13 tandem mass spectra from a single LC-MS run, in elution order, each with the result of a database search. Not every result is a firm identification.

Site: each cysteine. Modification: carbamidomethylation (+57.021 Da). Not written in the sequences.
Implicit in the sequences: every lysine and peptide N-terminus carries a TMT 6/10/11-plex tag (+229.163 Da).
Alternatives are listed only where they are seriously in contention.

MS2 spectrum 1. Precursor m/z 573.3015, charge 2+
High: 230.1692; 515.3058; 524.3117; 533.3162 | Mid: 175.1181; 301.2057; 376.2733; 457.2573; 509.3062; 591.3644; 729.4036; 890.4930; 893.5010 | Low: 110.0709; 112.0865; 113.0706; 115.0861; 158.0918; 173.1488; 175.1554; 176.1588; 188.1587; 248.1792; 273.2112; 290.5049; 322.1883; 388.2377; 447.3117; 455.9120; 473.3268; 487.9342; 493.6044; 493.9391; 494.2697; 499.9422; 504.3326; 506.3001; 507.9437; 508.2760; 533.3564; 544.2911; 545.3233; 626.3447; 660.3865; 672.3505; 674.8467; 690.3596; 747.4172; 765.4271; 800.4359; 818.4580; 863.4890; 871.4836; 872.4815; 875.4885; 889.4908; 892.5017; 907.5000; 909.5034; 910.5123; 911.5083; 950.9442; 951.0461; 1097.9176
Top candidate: ASS(ph)SGAK
Reliability: secure
Elemental formula: C39[13C]8H83N10[15N]2O18P | Theoretical neutral mass: 1144.5895 Da | Share of listed intensity explained: 38%
Peak annotations: 230.1692 -> tag ion | 273.2112 -> a1+ | 301.2057 -> b1+ | 376.2733 -> y1+ | 388.2377 -> b2+ | 447.3117 -> y2+ | 457.2573 -> b3-H3PO4+ | 504.3326 -> y3+ | 524.3117 -> p-H3PO4++ | 544.2911 -> b4-H3PO4+ | 591.3644 -> y4+ | 660.3865 -> y5-H3PO4+ | 672.3505 -> b6-H3PO4+ | 747.4172 -> y6-H3PO4+

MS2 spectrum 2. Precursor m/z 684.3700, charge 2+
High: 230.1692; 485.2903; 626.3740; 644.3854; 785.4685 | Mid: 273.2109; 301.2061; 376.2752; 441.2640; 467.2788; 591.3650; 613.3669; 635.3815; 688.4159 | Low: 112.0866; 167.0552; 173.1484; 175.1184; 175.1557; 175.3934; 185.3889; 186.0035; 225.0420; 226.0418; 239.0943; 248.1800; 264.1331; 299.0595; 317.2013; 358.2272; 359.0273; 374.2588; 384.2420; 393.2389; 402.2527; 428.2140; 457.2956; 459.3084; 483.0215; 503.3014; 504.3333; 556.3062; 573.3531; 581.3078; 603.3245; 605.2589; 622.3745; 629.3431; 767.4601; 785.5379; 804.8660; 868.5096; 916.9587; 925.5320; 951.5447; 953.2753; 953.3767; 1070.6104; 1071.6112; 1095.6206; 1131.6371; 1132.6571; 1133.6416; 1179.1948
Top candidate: ATT(ph)PPSQK
Reliability: secure
Elemental formula: C51[13C]8H101N12[15N]2O20P | Theoretical neutral mass: 1366.7263 Da | Share of listed intensity explained: 58% | Protein match: Uncharacterized protein (CHLRE_17g735250v5, A0A2K3CRB9) | Residues: 64-71 | Organism: Chlamydomonas reinhardtii
Peak annotations: 230.1692 -> tag ion | 273.2109 -> a1+ | 301.2061 -> b1+ | 374.2588 -> a2+ | 376.2752 -> y1+ | 384.2420 -> b2-H2O+ | 393.2389 -> y5++ | 402.2527 -> b2+ | 485.2903 -> b3-H3PO4+ | 504.3333 -> y2+ | 573.3531 -> y3-H2O+ | 591.3650 -> y3+ | 635.3815 -> p-H3PO4++ | 688.4159 -> y4+ | 767.4601 -> y5-H2O+ | 785.4685 -> y5+ | 868.5096 -> y6-H3PO4+

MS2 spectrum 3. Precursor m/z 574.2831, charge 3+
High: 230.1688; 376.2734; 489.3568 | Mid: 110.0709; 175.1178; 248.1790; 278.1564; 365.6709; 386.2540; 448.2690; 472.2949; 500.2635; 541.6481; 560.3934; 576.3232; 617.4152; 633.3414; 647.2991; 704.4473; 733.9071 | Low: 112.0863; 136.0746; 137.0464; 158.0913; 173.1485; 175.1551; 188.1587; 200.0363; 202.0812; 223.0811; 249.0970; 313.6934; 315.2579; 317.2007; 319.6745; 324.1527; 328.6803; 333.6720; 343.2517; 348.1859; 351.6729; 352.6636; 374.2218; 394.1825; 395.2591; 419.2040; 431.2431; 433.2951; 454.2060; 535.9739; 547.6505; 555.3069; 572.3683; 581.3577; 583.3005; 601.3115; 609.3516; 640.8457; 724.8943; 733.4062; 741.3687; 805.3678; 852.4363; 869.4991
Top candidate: SGGS(ph)M(ox)TGNSGALK
Reliability: probable
Elemental formula: C61[13C]8H120N17[15N]2O27PS | Theoretical neutral mass: 1719.8268 Da | Share of listed intensity explained: 42% | Protein match: Uncharacterized protein (CHLRE_06g291850v5, A0A2K3DQB9) | Residues: 174-186 | Organism: Chlamydomonas reinhardtii
Peak annotations: 230.1688 -> tag ion | 317.2007 -> b1+ | 374.2218 -> b2+ | 376.2734 -> y1+ | 431.2431 -> b3+ | 489.3568 -> y2+ | 500.2635 -> b4-H3PO4+ | 560.3934 -> y3+ | 617.4152 -> y4+ | 647.2991 -> b5-H3PO4+ | 704.4473 -> y5+ | 805.3678 -> b7-H3PO4+

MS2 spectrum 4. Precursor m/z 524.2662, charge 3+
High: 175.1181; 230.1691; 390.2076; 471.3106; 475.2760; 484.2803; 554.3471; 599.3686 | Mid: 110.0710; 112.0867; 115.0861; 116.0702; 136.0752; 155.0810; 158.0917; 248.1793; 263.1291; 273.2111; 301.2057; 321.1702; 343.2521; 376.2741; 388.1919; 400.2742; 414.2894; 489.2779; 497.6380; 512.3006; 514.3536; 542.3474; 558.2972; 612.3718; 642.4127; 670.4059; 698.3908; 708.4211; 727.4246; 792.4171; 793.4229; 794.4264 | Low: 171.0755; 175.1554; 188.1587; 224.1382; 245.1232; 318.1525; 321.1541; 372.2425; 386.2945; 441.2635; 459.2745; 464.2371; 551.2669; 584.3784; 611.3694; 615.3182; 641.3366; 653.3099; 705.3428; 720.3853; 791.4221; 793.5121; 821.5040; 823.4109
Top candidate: AIGAGAGSTS(ph)VGASR
Reliability: probable
Elemental formula: C58[13C]4H109N19[15N]O25P | Theoretical neutral mass: 1569.7715 Da | Share of listed intensity explained: 43% | Protein match: RING-type domain-containing protein (CHLRE_03g158400v5, A0A2K3DW76) | Residues: 890-904 | Organism: Chlamydomonas reinhardtii
Peak annotations: 112.0867 -> imm R-NH3 | 158.0917 -> y1-NH3+ | 175.1181 -> y1+ | 230.1691 -> tag ion | 245.1232 -> y2-NH3+ | 273.2111 -> a1+ | 301.2057 -> b1+ | 386.2945 -> a2+ | 390.2076 -> y4+ | 414.2894 -> b2+ | 471.3106 -> b3+ | 489.2779 -> y5+ | 514.3536 -> a4+ | 542.3474 -> b4+ | 558.2972 -> y6-H3PO4+ | 599.3686 -> b5+ | 642.4127 -> a6+ | 670.4059 -> b6+ | 727.4246 -> b7+

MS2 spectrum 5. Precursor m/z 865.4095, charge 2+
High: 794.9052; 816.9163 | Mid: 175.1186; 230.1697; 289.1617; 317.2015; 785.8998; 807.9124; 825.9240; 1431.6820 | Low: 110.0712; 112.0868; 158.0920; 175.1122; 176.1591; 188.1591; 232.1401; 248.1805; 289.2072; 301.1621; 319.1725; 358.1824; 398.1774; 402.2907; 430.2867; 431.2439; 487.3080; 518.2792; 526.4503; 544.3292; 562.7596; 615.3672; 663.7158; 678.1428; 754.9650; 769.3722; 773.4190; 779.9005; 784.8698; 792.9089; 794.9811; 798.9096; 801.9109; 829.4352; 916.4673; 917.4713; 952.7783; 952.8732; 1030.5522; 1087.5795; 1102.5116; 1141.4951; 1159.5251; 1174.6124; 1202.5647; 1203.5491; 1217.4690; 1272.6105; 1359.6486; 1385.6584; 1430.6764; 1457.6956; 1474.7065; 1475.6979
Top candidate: SLGGGGGGGSLGSTS(ph)GGR
Reliability: favoured
Also possible: SLGGGGGGGSLGS(ph)TSGGR (outside chance); SLGGGGGGGSLGST(ph)SGGR (outside chance)
Protein match: Uncharacterized protein (CHLRE_15g640000v5, A0A2K3CWN0) | Residues: 717-734 | Organism: Chlamydomonas reinhardtii
Peak annotations for the leading candidate: 112.0868 -> imm R-NH3 | 158.0920 -> y1-NH3+ | 175.1186 -> y1+ | 230.1697 -> tag ion | 232.1401 -> y2+ | 289.1617 -> y3+ | 289.2072 -> a1+ | 317.2015 -> b1+ | 358.1824 -> y4-H3PO4+ | 402.2907 -> a2+ | 430.2867 -> b2+ | 487.3080 -> b3+ | 544.3292 -> b4+ | 829.4352 -> b9+ | 916.4673 -> b10+

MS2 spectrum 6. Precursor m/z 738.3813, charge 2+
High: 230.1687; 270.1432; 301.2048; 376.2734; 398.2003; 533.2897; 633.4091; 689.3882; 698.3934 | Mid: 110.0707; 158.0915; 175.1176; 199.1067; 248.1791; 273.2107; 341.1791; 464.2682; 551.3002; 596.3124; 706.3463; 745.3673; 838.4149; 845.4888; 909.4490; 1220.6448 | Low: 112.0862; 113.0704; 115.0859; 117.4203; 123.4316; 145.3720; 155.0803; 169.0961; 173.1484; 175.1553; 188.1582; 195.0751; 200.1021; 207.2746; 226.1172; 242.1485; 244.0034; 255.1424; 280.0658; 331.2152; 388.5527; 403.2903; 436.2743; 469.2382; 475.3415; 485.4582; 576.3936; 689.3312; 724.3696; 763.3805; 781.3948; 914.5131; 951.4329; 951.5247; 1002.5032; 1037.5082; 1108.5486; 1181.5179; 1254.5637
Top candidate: AYS(ph)PDGTVK
Reliability: secure
Elemental formula: C57[13C]8H105N12[15N]2O22P | Theoretical neutral mass: 1474.7475 Da | Share of listed intensity explained: 47% | Protein match: Uncharacterized protein (CHLRE_04g216000v5, A0A2K3DTQ6) | Residues: 253-261 | Organism: Chlamydomonas reinhardtii
Peak annotations: 230.1687 -> tag ion | 273.2107 -> a1+ | 301.2048 -> b1+ | 376.2734 -> y1+ | 436.2743 -> a2+ | 464.2682 -> b2+ | 475.3415 -> y2+ | 533.2897 -> b3-H3PO4+ | 576.3936 -> y3+ | 633.4091 -> y4+ | 689.3882 -> p-H3PO4++ | 745.3673 -> b5-H3PO4+ | 845.4888 -> y6+ | 914.5131 -> y7-H3PO4+ | 1002.5032 -> b8-H3PO4+

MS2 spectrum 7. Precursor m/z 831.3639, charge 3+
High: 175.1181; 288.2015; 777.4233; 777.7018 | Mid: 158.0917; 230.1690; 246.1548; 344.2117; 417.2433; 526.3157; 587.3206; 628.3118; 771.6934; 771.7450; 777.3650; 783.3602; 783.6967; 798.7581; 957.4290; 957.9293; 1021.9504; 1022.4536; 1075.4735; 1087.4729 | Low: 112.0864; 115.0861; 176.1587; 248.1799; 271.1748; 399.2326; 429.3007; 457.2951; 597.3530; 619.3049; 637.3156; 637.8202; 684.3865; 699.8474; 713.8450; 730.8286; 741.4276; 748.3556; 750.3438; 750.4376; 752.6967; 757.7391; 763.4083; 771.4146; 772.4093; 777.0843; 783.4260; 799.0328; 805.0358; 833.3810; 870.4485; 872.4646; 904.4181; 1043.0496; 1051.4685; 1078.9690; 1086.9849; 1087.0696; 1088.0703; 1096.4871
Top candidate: NLS(ph)ASGERNDGNAM(ox)MSDEIR
Reliability: favoured
Also possible: NLSAS(ph)GERNDGNAM(ox)MSDEIR (outside chance); NLS(ph)ASGERNDGNAMM(ox)SDEIR (outside chance)
Protein match: ATP-dependent (S)-NAD(P)H-hydrate dehydratase (CHLRE_06g250500v5, A0A2K3DLX4) | Residues: 21-40 | Organism: Chlamydomonas reinhardtii
Peak annotations for the leading candidate: 112.0864 -> imm R-NH3 | 158.0917 -> y1-NH3+ | 175.1181 -> y1+ | 230.1690 -> tag ion | 271.1748 -> y2-NH3+ | 288.2015 -> y2+ | 344.2117 -> b1+ | 399.2326 -> y3-H2O+ | 417.2433 -> y3+ | 429.3007 -> a2+ | 457.2951 -> b2+ | 526.3157 -> b3-H3PO4+ | 597.3530 -> b4-H3PO4+ | 619.3049 -> y5+ | 628.3118 -> b10-H3PO4++ | 684.3865 -> b5-H3PO4+ | 713.8450 -> b12-H3PO4++ | 750.3438 -> y6+ | 833.3810 -> y7-CH4SO+ | 870.4485 -> b7-H3PO4+ | 904.4181 -> y8-CH4SO+ | 1075.4735 -> y10-CH4SO+

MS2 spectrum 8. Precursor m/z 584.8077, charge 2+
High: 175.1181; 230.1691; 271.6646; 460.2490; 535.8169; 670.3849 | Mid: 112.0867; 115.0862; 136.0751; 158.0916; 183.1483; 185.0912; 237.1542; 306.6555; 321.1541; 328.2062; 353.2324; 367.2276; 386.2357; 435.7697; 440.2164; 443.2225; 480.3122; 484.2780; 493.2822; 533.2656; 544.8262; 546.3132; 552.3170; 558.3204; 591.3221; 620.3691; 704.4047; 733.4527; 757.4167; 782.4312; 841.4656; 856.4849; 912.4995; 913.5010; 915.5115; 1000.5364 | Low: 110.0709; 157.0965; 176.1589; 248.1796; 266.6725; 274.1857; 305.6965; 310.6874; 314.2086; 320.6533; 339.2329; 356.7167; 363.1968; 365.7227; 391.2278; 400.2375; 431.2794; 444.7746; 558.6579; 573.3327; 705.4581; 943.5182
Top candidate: HLAS(ph)LYR
Reliability: secure
Elemental formula: C47[13C]4H83N13[15N]O15P | Theoretical neutral mass: 1167.6004 Da | Share of listed intensity explained: 36% | Protein match: Flagellar protofilament ribbon protein (RIB43a, Q9M6B0) | Residues: 345-351 | Organism: Chlamydomonas reinhardtii
Peak annotations: 110.0709 -> imm H | 112.0867 -> imm R-NH3 | 136.0751 -> imm Y | 158.0916 -> y1-NH3+ | 175.1181 -> y1+ | 230.1691 -> tag ion | 310.6874 -> b4-H3PO4++ | 321.1541 -> y2-NH3+ | 339.2329 -> a1+ | 367.2276 -> b1+ | 480.3122 -> b2+ | 535.8169 -> p-H3PO4++ | 591.3221 -> y5-H3PO4+ | 620.3691 -> b4-H3PO4+ | 704.4047 -> y6-H3PO4+ | 733.4527 -> b5-H3PO4+

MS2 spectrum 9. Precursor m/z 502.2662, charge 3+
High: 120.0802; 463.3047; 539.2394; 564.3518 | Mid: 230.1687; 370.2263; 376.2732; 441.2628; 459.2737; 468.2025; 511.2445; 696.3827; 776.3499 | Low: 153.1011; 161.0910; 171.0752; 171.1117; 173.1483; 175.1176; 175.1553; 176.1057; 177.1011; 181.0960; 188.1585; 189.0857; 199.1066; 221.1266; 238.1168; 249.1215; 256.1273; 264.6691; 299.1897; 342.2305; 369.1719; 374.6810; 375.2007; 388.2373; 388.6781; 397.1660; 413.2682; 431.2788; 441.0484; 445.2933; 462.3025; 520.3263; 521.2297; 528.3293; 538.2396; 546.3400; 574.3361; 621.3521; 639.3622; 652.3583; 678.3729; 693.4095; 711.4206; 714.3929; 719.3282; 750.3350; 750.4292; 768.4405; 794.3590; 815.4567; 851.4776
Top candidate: S(ph)AAPTGFTSK
Reliability: secure
Elemental formula: C58[13C]8H108N13[15N]2O22P | Theoretical neutral mass: 1503.7740 Da | Share of listed intensity explained: 83% | Protein match: Uncharacterized protein (CHLRE_15g637050v5, A8JEB9) | Residues: 75-84 | Organism: Chlamydomonas reinhardtii
Peak annotations: 120.0802 -> imm F | 161.0910 -> internal TS-CO | 171.0752 -> internal TS-H2O | 171.1117 -> internal PT-CO | 181.0960 -> internal PT-H2O | 189.0857 -> internal TS | 199.1066 -> internal PT | 221.1266 -> internal FT-CO | 230.1687 -> tag ion | 238.1168 -> internal PTG-H2O | 249.1215 -> internal FT | 256.1273 -> internal PTG | 369.1719 -> a1+ | 370.2263 -> b2-H3PO4+ | 376.2732 -> y1+ | 397.1660 -> b1+ | 441.2628 -> b3-H3PO4+ | 445.2933 -> y2-H2O+ | 463.3047 -> y2+ | 468.2025 -> b2+ | 511.2445 -> a3+ | 521.2297 -> b3-H2O+ | 539.2394 -> b3+ | 546.3400 -> y3-H2O+ | 564.3518 -> y3+ | 639.3622 -> b5-H3PO4+ | 693.4095 -> y4-H2O+ | 696.3827 -> b6-H3PO4+ | 711.4206 -> y4+ | 719.3282 -> b5-H2O+ | 750.4292 -> y5-H2O+ | 768.4405 -> y5+ | 776.3499 -> b6-H2O+ | 794.3590 -> b6+ | 851.4776 -> y6-H2O+

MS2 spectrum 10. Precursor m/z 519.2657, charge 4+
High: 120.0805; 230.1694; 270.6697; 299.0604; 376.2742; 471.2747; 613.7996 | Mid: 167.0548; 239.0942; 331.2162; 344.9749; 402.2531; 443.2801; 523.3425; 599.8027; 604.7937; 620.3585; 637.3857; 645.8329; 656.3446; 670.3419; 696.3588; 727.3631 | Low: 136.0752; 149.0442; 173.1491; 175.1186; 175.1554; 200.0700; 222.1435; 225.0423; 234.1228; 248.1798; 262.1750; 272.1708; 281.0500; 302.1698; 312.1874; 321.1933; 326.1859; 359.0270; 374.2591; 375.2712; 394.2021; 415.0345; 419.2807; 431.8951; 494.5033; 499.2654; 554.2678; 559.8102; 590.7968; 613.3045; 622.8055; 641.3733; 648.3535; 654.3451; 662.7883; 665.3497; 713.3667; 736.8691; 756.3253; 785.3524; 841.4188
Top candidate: TAS(ph)PTGDRDGGLNFK
Reliability: secure
Elemental formula: C80[13C]8H143N22[15N]2O31P | Theoretical neutral mass: 2073.0298 Da | Share of listed intensity explained: 53% | Protein match: Cilia-and flagella-associated protein 96 (CHLRE_03g146127v5, A8J2Y0) | Residues: 41-55 | Organism: Chlamydomonas reinhardtii
Peak annotations: 120.0805 -> imm F | 230.1694 -> tag ion | 262.1750 -> y2++ | 331.2162 -> b1+ | 374.2591 -> a2+ | 376.2742 -> y1+ | 402.2531 -> b2+ | 471.2747 -> b3-H3PO4+ | 499.2654 -> b8-H3PO4++ | 523.3425 -> y2+ | 559.8102 -> y8-NH3++ | 613.7996 -> b11-H3PO4++ | 620.3585 -> y3-NH3+ | 637.3857 -> y3+ | 645.8329 -> y10-NH3++ | 654.3451 -> y10++ | 662.7883 -> b11++ | 670.3419 -> b12-H3PO4++ | 696.3588 -> y11-NH3++ | 727.3631 -> b13-H3PO4++ | 841.4188 -> b7-H3PO4+

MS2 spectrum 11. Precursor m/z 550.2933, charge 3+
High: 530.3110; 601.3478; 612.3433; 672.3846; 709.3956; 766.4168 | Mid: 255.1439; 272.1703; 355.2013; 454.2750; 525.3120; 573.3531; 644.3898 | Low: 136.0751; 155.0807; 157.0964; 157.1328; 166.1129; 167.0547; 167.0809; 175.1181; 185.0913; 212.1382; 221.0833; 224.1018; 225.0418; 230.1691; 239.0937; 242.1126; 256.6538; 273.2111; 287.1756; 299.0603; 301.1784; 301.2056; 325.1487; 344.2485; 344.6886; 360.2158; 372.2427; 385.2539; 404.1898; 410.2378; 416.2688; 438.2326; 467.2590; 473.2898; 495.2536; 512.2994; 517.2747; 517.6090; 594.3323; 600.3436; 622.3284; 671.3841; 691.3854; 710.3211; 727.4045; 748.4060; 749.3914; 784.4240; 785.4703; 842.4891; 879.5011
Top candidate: AATGAALGPSAS(ph)LPR
Reliability: secure
Elemental formula: C65[13C]4H119N19[15N]O24P | Theoretical neutral mass: 1647.8548 Da | Share of listed intensity explained: 86% | Protein match: Uncharacterized protein (CHLRE_05g234640v5, A0A2K3DSM6) | Residues: 2558-2572 | Organism: Chlamydomonas reinhardtii
Peak annotations: 155.0807 -> internal GP | 157.0964 -> internal PS-CO | 167.0809 -> internal PS-H2O | 175.1181 -> y1+ | 185.0913 -> internal PS | 224.1018 -> internal GPS-H2O | 230.1691 -> tag ion | 242.1126 -> internal GPS | 255.1439 -> y2-NH3+ | 272.1703 -> y2+ | 273.2111 -> a1+ | 301.2056 -> b1+ | 344.2485 -> a2+ | 355.2013 -> y7-H3PO4++ | 372.2427 -> b2+ | 385.2539 -> y3+ | 404.1898 -> y7++ | 454.2750 -> y4-H3PO4+ | 473.2898 -> b3+ | 512.2994 -> b4-H2O+ | 525.3120 -> y5-H3PO4+ | 530.3110 -> b4+ | 573.3531 -> a5+ | 601.3478 -> b5+ | 612.3433 -> y6-H3PO4+ | 644.3898 -> a6+ | 672.3846 -> b6+ | 709.3956 -> y7-H3PO4+ | 710.3211 -> y6+ | 766.4168 -> y8-H3PO4+ | 785.4703 -> b7+ | 842.4891 -> b8+ | 879.5011 -> y9-H3PO4+

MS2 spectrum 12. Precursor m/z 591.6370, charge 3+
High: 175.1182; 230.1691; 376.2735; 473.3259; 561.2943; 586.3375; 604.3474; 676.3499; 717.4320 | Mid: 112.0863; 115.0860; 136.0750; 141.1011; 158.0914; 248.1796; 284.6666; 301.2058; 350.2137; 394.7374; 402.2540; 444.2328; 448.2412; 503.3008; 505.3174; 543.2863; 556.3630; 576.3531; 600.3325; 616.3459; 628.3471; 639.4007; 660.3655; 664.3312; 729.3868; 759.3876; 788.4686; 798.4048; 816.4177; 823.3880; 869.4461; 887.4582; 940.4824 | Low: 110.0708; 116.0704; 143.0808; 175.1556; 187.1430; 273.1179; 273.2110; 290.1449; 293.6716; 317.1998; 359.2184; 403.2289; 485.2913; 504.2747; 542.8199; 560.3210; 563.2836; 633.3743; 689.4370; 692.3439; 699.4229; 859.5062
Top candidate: ATTTLAASS(ph)VGTLDR
Reliability: probable
Also possible: ATTTLAAS(ph)SVGTLDR (outside chance)
Elemental formula: C68[13C]4H127N19[15N]O29P | Theoretical neutral mass: 1771.8920 Da | Share of listed intensity explained: 59% | Protein match: Cilia- and flagella-associated protein 100 (FAP100, A8I4E9) | Residues: 94-108 | Organism: Chlamydomonas reinhardtii
Peak annotations for the leading candidate: 112.0863 -> imm R-NH3 | 115.0860 -> internal AA-CO | 143.0808 -> internal AA | 158.0914 -> y1-NH3+ | 175.1182 -> y1+ | 230.1691 -> tag ion | 273.1179 -> y2-NH3+ | 273.2110 -> a1+ | 290.1449 -> y2+ | 301.2058 -> b1+ | 402.2540 -> b2+ | 403.2289 -> y3+ | 444.2328 -> y9-H3PO4++ | 485.2913 -> b3-H2O+ | 503.3008 -> b3+ | 504.2747 -> y4+ | 543.2863 -> y5-H2O+ | 561.2943 -> y5+ | 576.3531 -> a4+ | 586.3375 -> b4-H2O+ | 604.3474 -> b4+ | 660.3655 -> y6+ | 689.4370 -> a5+ | 699.4229 -> b5-H2O+ | 717.4320 -> b5+ | 729.3868 -> y7-H3PO4+ | 788.4686 -> b6+ | 816.4177 -> y8-H3PO4+ | 859.5062 -> b7+ | 887.4582 -> y9-H3PO4+

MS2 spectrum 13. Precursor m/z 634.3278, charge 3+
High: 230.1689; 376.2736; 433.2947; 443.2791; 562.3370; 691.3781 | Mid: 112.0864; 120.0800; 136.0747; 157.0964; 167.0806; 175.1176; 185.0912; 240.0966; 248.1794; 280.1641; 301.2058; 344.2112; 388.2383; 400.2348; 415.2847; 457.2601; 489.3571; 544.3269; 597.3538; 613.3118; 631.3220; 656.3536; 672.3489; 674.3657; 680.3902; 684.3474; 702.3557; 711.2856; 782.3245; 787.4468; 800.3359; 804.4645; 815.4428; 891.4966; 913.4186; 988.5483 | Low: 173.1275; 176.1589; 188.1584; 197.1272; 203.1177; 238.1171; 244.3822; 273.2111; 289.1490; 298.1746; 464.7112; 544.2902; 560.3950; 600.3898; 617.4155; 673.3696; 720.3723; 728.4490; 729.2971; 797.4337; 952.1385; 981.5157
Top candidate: ASS(ph)SSALPSLEEGK
Reliability: favoured
Also possible: ASSS(ph)SALPSLEEGK (outside chance)
Protein match: Uncharacterized protein (CHLRE_03g185150v5, A8IRJ4) | Residues: 64-77 | Organism: Chlamydomonas reinhardtii
Peak annotations for the leading candidate: 157.0964 -> internal PS-CO | 167.0806 -> internal PS-H2O | 185.0912 -> internal PS | 230.1689 -> tag ion | 273.2111 -> a1+ | 280.1641 -> internal LPS-H2O | 298.1746 -> internal LPS | 301.2058 -> b1+ | 376.2736 -> y1+ | 388.2383 -> b2+ | 415.2847 -> y2-H2O+ | 433.2947 -> y2+ | 457.2601 -> b3-H3PO4+ | 544.2902 -> b4-H3PO4+ | 544.3269 -> y3-H2O+ | 562.3370 -> y3+ | 631.3220 -> b5-H3PO4+ | 673.3696 -> y4-H2O+ | 691.3781 -> y4+ | 702.3557 -> b6-H3PO4+ | 711.2856 -> b5-H2O+ | 729.2971 -> b5+ | 782.3245 -> b6-H2O+ | 800.3359 -> b6+ | 804.4645 -> y5+ | 815.4428 -> b7-H3PO4+ | 891.4966 -> y6+ | 913.4186 -> b7+ | 988.5483 -> y7+

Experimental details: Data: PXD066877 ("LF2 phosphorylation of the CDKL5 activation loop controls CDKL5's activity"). The analysed material came from Chlamydomonas reinhardtii. Enzyme used for proteolysis: trypsin. These are HCD spectra.